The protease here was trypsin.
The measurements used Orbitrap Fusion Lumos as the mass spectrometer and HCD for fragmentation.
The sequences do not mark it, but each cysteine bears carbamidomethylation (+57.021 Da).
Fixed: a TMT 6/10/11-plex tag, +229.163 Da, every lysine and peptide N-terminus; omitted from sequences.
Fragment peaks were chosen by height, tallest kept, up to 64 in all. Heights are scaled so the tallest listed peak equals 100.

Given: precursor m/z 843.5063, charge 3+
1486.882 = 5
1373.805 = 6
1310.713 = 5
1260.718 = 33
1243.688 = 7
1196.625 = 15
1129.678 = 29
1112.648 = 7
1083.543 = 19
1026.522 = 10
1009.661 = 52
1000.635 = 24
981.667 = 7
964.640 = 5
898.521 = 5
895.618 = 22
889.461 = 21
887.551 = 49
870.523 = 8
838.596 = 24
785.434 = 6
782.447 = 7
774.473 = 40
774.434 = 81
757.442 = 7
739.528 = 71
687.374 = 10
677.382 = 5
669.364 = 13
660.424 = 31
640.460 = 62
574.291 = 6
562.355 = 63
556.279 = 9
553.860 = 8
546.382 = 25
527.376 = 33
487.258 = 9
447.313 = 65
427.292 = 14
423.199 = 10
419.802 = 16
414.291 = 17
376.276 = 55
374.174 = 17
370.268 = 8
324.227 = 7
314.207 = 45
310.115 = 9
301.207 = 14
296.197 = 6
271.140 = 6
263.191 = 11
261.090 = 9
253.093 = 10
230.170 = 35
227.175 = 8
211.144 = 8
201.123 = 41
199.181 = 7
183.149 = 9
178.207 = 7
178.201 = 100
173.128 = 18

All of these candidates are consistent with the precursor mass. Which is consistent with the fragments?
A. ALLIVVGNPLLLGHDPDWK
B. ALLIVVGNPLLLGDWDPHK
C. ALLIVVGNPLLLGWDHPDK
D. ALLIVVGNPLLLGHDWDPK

A, which is ALLIVVGNPLLLGHDPDWK. Count of matched b and y ions: 16 for A, 12 for B, 12 for C and 14 for D.

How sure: 99%
Fragment matches: 774.434 [y4], 739.528 [b5], 562.355 [y2], 640.460 [b4], 376.276 [y1], 1009.661 [b8], 230.170 [whole tag], 527.376 [b3], 838.596 [b6], 895.618 [b7], 889.461 [y5], 1083.543 [y7], 414.291 [b2], 1196.625 [y8], 301.207 [b1], 1026.522 [y6], 423.199 [int LGHD], 253.093 [int HD], 310.115 [int GHD], 183.149 [int PL-CO], 211.144 [int PL], 227.175 [int LL], 981.667 [a8], 199.181 [int LL-CO], 324.227 [int PLL], 271.140 [int VGN], 677.382 [y3]